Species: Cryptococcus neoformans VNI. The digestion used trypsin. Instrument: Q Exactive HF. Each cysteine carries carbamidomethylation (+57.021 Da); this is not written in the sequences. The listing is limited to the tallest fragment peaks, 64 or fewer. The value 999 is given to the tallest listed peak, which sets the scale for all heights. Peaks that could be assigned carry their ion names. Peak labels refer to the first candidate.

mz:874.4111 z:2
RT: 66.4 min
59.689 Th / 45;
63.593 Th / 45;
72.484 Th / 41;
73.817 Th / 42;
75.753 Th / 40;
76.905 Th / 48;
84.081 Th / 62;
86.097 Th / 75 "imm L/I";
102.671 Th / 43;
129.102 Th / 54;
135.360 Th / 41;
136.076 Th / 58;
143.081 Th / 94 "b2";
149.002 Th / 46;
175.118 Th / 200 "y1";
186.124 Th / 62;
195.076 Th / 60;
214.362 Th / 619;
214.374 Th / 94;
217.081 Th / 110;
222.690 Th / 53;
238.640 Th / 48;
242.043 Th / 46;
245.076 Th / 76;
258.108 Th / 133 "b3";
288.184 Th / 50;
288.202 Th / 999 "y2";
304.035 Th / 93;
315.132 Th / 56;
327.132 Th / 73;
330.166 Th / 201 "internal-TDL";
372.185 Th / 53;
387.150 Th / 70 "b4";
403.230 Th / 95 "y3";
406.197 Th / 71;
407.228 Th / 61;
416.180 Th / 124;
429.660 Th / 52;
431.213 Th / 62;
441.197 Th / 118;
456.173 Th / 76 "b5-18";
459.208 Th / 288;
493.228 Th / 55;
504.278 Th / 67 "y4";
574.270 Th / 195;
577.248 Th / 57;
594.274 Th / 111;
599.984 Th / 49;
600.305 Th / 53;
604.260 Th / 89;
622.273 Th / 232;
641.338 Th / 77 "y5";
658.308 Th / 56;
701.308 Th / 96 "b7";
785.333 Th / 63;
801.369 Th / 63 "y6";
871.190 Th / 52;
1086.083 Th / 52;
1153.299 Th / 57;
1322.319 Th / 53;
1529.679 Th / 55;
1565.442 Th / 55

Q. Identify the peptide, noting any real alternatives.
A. AADESNLVFCHTDLR [99%]

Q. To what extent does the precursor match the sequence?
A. The computed m/z is 874.4070; the error is therefore +4.6 ppm.

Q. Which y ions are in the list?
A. y1, y2, y3, y4, y5 and y6.

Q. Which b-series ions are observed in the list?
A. b2, b3, b4 and b7.

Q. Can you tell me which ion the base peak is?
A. The ion y2 gives the peak at m/z 288.202; it corresponds to the last 2 residues (LR), charge 1+.